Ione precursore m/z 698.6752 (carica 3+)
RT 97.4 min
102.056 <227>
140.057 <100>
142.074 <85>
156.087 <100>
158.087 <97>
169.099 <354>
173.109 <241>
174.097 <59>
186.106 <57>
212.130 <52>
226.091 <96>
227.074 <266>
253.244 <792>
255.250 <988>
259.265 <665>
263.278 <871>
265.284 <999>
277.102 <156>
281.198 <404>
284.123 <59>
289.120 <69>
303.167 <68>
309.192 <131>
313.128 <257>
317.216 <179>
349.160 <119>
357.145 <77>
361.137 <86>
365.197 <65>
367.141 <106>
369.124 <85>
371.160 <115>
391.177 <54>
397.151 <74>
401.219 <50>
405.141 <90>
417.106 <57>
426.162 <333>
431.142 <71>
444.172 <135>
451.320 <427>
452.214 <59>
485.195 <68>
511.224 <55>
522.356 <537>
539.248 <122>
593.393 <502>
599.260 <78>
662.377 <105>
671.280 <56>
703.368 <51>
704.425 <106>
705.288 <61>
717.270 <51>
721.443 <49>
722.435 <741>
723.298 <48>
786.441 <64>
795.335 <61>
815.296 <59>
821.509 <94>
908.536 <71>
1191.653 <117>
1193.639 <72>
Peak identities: y1 451.320; y2 522.356; y3 593.393; y4 722.435; y5 821.509; y6 908.536; y9 1191.653; b4 444.172; y4-18 704.425; b4-18 426.162; b5-18 539.248; int(PAD) 284.123; imm E 102.056
Rank 1: (+42.01)-AENSLSDGSPADSVEAAK(+304.21)
Confidence: 0.99
Other possibilities: nothing close
Mods: acetylation on the N-terminus and a TMTpro tag on K18; Elemental formula: C80[13C]7H141N21[15N]2O36; Intensity explained: 28%; Bonds covered: 8 of 17; From protein: Nucleosome assembly protein 1-like 4 (Nap1l4, A0A8C2MEZ2)

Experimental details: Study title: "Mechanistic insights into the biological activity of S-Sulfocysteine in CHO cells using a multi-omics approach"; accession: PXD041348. The sample material stems from Cricetulus griseus. Conditions of this sample: run type: fraction series; strain: CHO-K1 GS; material: cells; extract: tryptic peptides, high pH reversed-phase fraction; fraction: fraction 1. The proteins underwent trypsin digestion. The measurements were made on timsTOF Pro.